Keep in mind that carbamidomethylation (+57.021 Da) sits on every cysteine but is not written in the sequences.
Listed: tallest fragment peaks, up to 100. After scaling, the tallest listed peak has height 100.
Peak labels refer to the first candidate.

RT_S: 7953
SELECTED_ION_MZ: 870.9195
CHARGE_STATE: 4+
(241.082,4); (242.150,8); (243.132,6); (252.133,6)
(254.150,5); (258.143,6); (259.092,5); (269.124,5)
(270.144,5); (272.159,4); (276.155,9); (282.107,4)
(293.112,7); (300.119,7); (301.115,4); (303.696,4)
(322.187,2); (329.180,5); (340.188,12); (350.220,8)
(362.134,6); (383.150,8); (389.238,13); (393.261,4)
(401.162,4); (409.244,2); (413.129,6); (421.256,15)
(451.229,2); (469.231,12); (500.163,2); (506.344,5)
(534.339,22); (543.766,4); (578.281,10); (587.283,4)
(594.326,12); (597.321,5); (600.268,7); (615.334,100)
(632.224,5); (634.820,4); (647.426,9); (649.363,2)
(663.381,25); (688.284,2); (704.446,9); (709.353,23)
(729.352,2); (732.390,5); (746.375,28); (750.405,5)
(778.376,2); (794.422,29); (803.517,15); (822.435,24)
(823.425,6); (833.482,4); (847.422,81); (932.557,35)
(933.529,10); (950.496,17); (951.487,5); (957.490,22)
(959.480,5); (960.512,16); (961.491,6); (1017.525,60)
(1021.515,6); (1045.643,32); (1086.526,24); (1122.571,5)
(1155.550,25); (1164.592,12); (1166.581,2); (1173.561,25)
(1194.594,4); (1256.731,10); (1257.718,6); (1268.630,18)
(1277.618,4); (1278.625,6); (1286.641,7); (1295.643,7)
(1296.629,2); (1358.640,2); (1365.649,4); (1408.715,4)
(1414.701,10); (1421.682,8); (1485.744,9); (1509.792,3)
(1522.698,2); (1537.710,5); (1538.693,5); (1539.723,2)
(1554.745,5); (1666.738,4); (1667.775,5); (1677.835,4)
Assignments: int EE-H2O = 241.08 | int LQ = 242.15 | int LE = 243.13 | int ASI-H2O = 254.15 | y2-H2O = 258.14 | int EE = 259.09 | int ASI = 272.16 | y2 = 276.16 | int YE = 293.11 | int LHA = 322.19 | int SLQ = 329.18 | int PEI = 340.19 | b3 = 350.22 | y3 = 389.24 | a4 = 393.26 | b4 = 421.26 | int HALE = 451.23 | int PEIE = 469.23 | a5 = 506.34 | b5 = 534.34 | b9(2+) = 543.77 | b10-H2O(2+) = 578.28 | b10(2+) = 587.28 | y5-H2O = 597.32 | y5 = 615.33 | b11-H2O(2+) = 634.82 | b6 = 663.38 | y6-NH3 = 729.35 | y6 = 746.38 | b14-NH3(2+) = 778.38 | b7 = 794.42 | y7 = 847.42 | b8 = 957.49 | y8 = 960.51 | y9 = 1017.53 | b9 = 1086.53 | b10-H2O = 1155.55 | y10 = 1164.59 | b10 = 1173.56 | b11-H2O = 1268.63 | y11 = 1278.63 | b11 = 1286.64 | b12 = 1414.70 | b13 = 1485.74 | y14 = 1537.71 | b14-H2O = 1554.75 | b30(2+) = 1667.78
Assignment: VLHALEMYESLQASIEEGDSNFGITMPEIEK [0.99]
PTMs: none
Molecular formula: C152H238N36O53S2
Theoretical neutral mass: 3479.6476 Da
Precursor error: +0.4 ppm
Explained intensity: 64%
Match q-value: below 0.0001
From protein: Septation ring formation regulator EzrA (ezrA, Q8DTQ3)
Residues: 145-175
Taxon: Streptococcus mutans
Precursor neutral mass: 3479.649 Da
Stretches of unproven order: V1-H3, S14-E17, G18-S20, P27-E28

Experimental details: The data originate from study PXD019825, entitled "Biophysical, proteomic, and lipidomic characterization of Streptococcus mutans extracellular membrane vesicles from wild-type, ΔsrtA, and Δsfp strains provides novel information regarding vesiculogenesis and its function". Organism: Streptococcus mutans serotype C. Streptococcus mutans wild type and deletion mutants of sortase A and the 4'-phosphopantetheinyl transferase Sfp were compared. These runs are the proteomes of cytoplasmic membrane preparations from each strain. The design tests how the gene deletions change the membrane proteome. The sample: material: cytoplasmic membrane; medium: Terleckyj defined medium; genotype: srtA deletion. The proteins were cleaved with trypsin. MS/MS acquired on Q Exactive HF.